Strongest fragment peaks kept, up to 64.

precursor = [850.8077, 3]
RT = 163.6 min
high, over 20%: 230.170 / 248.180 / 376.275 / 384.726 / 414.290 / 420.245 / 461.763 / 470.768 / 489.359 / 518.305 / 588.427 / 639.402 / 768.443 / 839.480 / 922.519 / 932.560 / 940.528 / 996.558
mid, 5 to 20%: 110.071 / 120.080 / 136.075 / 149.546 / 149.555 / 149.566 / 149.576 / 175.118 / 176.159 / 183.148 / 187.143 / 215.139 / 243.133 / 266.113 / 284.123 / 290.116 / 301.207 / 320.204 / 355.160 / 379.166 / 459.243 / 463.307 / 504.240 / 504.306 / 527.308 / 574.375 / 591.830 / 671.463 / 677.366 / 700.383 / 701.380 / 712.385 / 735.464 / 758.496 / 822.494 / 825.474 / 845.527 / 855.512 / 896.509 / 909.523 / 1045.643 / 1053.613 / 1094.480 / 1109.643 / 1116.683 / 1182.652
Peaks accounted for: {"376.28": "y1", "489.36": "y2", "588.43": "y3", "735.46": "y4", "822.49": "y5", "909.52": "y6", "996.56": "y7", "1109.64": "y8", "301.21": "b1", "414.29": "b2", "639.40": "b4", "768.44": "b5", "839.48": "b6", "940.53": "b7", "1053.61": "b8", "1182.65": "b9", "671.46": "y4-CH4SO", "758.50": "y5-CH4SO", "845.53": "y6-CH4SO", "932.56": "y7-CH4SO", "1045.64": "y8-CH4SO", "1116.68": "y9-CH4SO", "922.52": "b7-H2O", "355.16": "PQE internal", "230.17": "tag ion"}
Proposed sequence: [TMT6plex]-ALPQEATIESTAISSSM[Oxidation]VIK[TMT6plex] [almost certain, 99%]
Mods: a TMT 6/10/11-plex tag on the N-terminus, oxidation on M17 and a TMT 6/10/11-plex tag on K20; Calculated monoisotopic mass: 2549.4028 Da; Explained intensity: 53%; Observed mass: 2549.401 Da; Stretches of unproven order: P3-Q4, S10-A12

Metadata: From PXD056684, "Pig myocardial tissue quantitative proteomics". The material is from Sus scrofa domesticus. The sample: strain: Large White; material: myocardial tissue. The protease used was trypsin. Tandem mass spectra were obtained on Orbitrap Fusion by means of HCD fragmentation.